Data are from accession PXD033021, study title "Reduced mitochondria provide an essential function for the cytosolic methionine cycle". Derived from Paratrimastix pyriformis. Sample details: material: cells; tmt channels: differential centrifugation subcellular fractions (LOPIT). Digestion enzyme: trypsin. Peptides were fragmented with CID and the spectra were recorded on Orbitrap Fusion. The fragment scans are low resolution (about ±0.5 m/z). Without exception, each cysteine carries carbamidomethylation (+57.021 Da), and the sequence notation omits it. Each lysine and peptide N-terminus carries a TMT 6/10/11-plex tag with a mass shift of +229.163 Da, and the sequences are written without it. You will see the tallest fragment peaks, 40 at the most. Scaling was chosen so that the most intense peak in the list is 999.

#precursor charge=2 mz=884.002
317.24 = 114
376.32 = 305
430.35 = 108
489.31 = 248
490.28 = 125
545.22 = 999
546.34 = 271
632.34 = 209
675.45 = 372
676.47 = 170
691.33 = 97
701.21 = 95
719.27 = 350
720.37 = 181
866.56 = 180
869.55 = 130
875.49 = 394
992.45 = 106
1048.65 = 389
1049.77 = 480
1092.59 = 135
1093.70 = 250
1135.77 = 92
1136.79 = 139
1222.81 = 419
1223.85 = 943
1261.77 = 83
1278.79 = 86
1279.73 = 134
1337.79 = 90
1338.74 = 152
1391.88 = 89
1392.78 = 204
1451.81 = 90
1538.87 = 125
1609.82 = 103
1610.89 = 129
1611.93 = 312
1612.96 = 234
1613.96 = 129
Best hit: SIDSSPFESVLK
Conf.: 0.99
PTMs: only the fixed ones; Monoisotopic mass: 1765.9868 Da; Share of listed intensity explained: 50%; Cleavages seen: 8 of 11; Protein match: Uncharacterized protein (PAPYR_10519, A0ABQ8U5S0); Protein positions: 621-632; Measured neutral mass: 1765.989 Da; Residues the ladder does not order: P6-E8, S9-V10
Interpreted peaks: 317.24 b1 | 376.32 y1 | 430.35 b2 | 489.31 y2 | 545.22 b3 | 546.34 b3+i | 632.34 b4 | 675.45 y4 | 676.47 y4+i | 691.33 a5 | 701.21 b5-H2O | 719.27 b5 | 720.37 b5+i | 1048.65 y7 | 1092.59 b8 | 1135.77 y8 | 1222.81 y9 | 1337.79 y10